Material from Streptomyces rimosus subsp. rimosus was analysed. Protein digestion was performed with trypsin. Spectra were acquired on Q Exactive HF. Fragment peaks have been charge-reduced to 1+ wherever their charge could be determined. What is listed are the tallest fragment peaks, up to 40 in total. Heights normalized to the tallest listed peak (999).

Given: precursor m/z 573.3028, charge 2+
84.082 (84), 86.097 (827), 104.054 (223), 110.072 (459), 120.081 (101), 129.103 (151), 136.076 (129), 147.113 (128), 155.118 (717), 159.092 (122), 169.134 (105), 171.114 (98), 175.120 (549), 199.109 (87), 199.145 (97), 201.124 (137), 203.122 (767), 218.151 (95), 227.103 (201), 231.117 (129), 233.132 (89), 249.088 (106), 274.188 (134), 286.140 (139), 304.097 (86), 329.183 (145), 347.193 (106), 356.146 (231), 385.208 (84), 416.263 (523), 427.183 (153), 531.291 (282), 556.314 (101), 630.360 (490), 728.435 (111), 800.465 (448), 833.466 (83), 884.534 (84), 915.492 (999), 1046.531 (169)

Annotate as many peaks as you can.
m/z 175.120: y1
m/z 416.263: y4
m/z 531.291: y5
m/z 630.360: y6
m/z 800.465: y8
m/z 915.492: y9
m/z 1046.531: y10
m/z 231.117: b2
m/z 203.122: a2
m/z 171.114: int GL
m/z 286.140: int DGL
m/z 304.097: int MDG
m/z 385.208: int DGLV
m/z 86.097: immonium L/I
m/z 104.054: immonium M

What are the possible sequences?
VMDGLVDGALR, secure